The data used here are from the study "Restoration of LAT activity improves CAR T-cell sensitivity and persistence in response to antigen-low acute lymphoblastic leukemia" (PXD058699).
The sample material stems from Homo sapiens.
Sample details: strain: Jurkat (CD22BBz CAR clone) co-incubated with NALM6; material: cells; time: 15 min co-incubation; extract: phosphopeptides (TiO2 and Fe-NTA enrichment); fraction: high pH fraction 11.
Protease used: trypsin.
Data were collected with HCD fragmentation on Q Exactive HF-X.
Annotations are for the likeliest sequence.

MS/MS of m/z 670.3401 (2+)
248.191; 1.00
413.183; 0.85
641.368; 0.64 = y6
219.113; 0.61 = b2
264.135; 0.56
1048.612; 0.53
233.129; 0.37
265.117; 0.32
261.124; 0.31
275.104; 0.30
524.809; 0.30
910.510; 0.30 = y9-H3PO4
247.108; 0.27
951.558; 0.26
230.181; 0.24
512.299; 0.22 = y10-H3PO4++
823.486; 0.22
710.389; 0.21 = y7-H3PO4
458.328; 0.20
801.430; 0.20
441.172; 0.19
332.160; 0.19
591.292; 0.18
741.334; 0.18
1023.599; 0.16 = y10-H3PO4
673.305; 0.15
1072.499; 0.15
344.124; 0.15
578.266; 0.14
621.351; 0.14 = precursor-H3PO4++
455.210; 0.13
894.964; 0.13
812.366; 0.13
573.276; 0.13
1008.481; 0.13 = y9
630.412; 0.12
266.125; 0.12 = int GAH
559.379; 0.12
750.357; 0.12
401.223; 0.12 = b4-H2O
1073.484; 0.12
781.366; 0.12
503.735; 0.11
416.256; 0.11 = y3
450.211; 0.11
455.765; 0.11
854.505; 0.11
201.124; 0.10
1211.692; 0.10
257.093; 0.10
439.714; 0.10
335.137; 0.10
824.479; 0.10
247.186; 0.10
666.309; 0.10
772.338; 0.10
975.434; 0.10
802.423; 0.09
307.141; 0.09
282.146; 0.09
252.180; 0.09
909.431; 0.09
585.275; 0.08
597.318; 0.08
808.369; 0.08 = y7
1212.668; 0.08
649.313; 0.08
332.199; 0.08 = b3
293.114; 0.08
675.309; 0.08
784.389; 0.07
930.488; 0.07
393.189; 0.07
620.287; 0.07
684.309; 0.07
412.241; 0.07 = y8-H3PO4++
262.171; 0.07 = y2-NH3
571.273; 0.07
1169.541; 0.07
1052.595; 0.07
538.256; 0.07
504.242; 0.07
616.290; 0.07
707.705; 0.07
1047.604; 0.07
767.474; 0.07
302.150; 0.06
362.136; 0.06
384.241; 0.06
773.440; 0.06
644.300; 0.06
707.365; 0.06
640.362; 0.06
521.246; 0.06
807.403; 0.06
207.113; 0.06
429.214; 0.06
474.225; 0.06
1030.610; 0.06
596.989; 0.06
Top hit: FALSLS[Phospho]PGAHQK[Label:2H(4)] (0.99)
Bond coverage: 5 of 11 | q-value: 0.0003 | Species: Homo sapiens | Neutral mass: 1338.666 Da